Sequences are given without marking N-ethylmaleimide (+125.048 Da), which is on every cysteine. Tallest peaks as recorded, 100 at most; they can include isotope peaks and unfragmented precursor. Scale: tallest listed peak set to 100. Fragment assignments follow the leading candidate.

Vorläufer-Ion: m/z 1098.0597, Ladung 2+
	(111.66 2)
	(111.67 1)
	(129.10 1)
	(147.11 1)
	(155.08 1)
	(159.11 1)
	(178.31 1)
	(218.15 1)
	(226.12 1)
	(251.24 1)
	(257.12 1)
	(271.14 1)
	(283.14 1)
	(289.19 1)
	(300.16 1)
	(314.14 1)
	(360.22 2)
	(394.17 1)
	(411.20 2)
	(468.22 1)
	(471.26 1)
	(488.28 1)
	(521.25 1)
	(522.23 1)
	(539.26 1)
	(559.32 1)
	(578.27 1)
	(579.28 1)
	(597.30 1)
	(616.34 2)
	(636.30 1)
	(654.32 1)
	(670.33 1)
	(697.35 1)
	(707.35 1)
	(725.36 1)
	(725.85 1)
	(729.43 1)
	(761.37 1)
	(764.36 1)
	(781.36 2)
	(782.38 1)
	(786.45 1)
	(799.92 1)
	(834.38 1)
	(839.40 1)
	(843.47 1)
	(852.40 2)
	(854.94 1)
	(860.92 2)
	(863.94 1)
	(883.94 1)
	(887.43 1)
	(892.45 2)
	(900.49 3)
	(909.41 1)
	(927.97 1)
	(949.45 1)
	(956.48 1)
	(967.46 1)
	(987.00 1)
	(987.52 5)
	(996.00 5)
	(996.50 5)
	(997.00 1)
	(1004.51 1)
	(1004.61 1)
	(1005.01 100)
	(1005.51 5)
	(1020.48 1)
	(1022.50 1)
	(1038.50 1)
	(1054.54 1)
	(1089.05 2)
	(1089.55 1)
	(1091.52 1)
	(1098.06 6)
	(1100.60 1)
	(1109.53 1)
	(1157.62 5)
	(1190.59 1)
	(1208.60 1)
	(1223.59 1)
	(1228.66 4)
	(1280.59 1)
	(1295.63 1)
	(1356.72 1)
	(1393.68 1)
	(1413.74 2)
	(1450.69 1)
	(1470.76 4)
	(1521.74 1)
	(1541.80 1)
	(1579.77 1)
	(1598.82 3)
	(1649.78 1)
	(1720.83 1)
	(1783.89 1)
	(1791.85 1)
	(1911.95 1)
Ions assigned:
- y1-H2O, 129.10
- y1, 147.11
- internal PG, 155.08
- a2, 159.11
- y2, 218.15
- internal PGA, 226.12
- internal AGQ, 257.12
- internal AQA, 271.14
- internal PGAG, 283.14
- y3, 289.19
- internal GAGQ, 314.14
- y4, 360.22
- internal PGAGQ, 411.20
- internal PGAGQG, 468.22
- y5-NH3, 471.26
- y5, 488.28
- y6, 559.32
- b7-H2O, 579.28
- b7, 597.30
- y7, 616.34
- b8-H2O, 636.30
- b8, 654.32
- b9-H2O, 707.35
- b9, 725.36
- y8, 729.43
- b10, 782.38
- y9, 786.45
- y20^2, 799.92
- b11, 839.40
- y10, 843.47
- y21-H2O^2, 854.94
- y21^2, 863.94
- y22-NH3^2, 883.94
- y22^2, 892.45
- y11, 900.49
- y23^2, 927.97
- b12-H2O, 949.45
- y24^2, 956.48
- b12, 967.46
- y12, 987.52
- y25-H2O^2, 996.00
- y25-H2O^2 13C, 996.50
- y25-H2O^2 13C2, 997.00
- y25^2, 1005.01
- y25^2 13C, 1005.51
- b13-H2O, 1020.48
- b13, 1038.50
- y26^2, 1054.54
- parent-H2O^2, 1089.05
- parent-H2O^2 13C, 1089.55
- parent^2, 1098.06
- y13, 1100.60
- y14, 1157.62
- b15-H2O, 1190.59
- b15, 1208.60
- y15, 1228.66
- b16, 1295.63
- y16, 1356.72
- y17, 1413.74
- y18, 1470.76
- y19, 1541.80
- b20, 1579.77
- y20, 1598.82
- y22, 1783.89
- y24, 1911.95
Candidate peptides:
1. SVPGAGQGAGGQAGLSGGGLGAQAAAK (confident, 99%)
Calculated monoisotopic mass: 2194.1091 Da | Error: -1.9 ppm | Bond coverage: 26 of 26 | Measured neutral mass: 2194.105 Da

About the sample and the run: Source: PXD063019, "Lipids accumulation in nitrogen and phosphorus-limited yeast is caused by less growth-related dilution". The study covers Yarrowia lipolytica and Rhodotorula toruloides. Sample conditions: strain: IFO0880; material: cells; method: label-free data-dependent acquisition, Orbitrap Fusion Lumos. Digestion protease: trypsin. Which fragmentation method? HCD.